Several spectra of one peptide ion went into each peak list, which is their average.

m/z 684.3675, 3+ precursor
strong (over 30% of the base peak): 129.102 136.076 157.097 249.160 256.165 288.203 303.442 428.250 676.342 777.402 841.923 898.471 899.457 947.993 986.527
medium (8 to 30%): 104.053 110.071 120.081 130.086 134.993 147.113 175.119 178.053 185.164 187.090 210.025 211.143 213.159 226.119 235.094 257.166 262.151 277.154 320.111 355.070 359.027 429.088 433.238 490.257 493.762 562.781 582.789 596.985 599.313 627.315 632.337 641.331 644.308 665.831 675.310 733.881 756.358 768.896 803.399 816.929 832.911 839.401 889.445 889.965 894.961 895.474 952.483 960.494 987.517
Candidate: GVVLESGGRLDVLEGHSAQK - 99%
Theoretical neutral mass: 2050.0807 Da
Order not shown by the fragments: G1-V2, G7-L13, G15-H16, S17-Q19
Fragment annotation: 110.071 is Imm-H, 129.102 is a2, 130.086 is y1-NH3, 147.113 is y1, 157.097 is b2, 256.165 is b3, 257.166 is b3+i, 433.238 is y4, 599.313 is y17^3, 627.315 is y6, 632.337 is y18^3, 733.881 is y14^2, 756.358 is y7, 768.896 is y15-NH3^2, 777.402 is y15^2, 832.911 is y16-H2O^2, 841.923 is y16^2, 889.445 is y17-H2O^2, 889.965 is y17-NH3^2, 898.471 is y17^2, 947.993 is y18^2

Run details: Organism(s): Escherichia coli. The experiment used HCD for fragmentation.